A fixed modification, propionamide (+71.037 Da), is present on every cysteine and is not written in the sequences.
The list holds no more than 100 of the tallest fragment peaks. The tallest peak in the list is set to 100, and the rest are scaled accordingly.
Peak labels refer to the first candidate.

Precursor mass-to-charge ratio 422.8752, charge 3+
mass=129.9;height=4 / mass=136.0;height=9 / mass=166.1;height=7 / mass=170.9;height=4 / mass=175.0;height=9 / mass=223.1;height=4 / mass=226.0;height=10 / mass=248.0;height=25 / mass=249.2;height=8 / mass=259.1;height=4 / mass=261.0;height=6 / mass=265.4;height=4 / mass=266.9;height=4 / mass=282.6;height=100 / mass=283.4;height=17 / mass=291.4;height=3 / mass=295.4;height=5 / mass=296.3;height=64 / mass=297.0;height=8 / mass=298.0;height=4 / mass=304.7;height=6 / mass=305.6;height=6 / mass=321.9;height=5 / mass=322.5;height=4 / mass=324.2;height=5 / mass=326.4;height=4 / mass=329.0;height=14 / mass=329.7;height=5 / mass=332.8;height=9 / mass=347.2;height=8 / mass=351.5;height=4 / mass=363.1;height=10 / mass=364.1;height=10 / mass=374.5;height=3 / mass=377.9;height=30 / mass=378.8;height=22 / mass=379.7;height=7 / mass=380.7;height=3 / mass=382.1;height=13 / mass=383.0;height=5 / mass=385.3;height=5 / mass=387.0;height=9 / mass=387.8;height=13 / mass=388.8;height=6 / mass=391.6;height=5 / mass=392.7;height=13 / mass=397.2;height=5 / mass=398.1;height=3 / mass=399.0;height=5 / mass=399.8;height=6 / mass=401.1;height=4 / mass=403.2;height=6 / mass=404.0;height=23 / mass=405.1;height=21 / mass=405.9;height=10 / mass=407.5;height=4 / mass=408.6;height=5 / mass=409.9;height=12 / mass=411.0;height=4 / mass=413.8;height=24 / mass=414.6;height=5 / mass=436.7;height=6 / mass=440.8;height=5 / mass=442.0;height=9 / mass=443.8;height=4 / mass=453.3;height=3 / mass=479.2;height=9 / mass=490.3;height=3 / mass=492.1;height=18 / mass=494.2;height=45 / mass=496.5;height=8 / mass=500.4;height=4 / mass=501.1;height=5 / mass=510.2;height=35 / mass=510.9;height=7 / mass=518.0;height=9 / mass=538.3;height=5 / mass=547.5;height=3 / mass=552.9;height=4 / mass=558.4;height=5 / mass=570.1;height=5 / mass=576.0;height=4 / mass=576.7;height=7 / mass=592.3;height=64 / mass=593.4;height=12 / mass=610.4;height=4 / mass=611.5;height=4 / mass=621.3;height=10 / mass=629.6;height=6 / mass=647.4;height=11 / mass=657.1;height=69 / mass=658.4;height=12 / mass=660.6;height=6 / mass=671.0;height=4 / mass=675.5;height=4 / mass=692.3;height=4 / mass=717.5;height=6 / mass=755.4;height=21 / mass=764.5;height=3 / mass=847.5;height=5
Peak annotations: y2 (248.0); y3 (363.1); y4 (494.2); y5 (657.1); y5 2+ (329.0); b7 2+ (387.0); b9 2+ (510.2); b4-H2O (382.1); Imm-Y (136.0)
Leading candidate: EGRGPIYMDTK
ID confidence: high
Molecular formula: C54H87N15O18S
Precursor error: -2.9 ppm
Backbone bonds with an ion: 4 of 10
Protein: Adenylyl-sulfate reductase subunit alpha (aprA, A0ABQ0E4A1)
Residues: 344-354
Species: Desulfovibrio falkowii
Precursor neutral mass: 1265.604 Da

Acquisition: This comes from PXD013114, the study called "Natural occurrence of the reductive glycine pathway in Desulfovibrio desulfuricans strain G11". Species of origin: Desulfovibrio falkowii. Sample conditions: strain: G11 (DSM 7057); material: cells; medium: heterotrophic (acetate/H2/CO2/sulphate); time: late exponential phase. Protease: trypsin. Run on LTQ Orbitrap, fragmented with CID. Low-resolution MS/MS; allow 0.5 m/z on fragment masses.